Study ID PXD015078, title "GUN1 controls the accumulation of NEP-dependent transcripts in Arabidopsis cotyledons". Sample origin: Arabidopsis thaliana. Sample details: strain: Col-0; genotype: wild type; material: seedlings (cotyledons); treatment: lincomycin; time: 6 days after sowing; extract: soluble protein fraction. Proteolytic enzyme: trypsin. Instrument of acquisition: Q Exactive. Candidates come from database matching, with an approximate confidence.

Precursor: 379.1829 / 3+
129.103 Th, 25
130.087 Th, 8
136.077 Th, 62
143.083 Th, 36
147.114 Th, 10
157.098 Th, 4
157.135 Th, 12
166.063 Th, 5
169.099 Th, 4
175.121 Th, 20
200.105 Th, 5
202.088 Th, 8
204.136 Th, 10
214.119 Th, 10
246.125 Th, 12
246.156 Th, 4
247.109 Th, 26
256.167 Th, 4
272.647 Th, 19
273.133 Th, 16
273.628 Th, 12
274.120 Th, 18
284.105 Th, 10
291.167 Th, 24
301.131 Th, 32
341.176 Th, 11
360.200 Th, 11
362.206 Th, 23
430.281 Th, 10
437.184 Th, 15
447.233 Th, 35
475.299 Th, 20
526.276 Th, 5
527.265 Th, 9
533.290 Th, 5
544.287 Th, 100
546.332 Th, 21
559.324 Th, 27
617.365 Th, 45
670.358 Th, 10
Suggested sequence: QYYHPSNAR (0.99)
Modifications: none
Chemical formula: C50H70N16O15
Theoretical neutral mass: 1134.5207 Da
Matched intensity: 46%
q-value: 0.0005
Stretches of unproven order: Q1-Y3
Ion assignments: 175.121 y1; 246.156 y2; 360.200 y3; 447.233 y4; 544.287 y5; 272.647 y5^2+; 341.176 y6^2+; 526.276 y5-H2O; 527.265 y5-NH3; 274.120 b2-H2O; 437.184 b3-H2O; 301.131 YH internal; 136.077 imm Y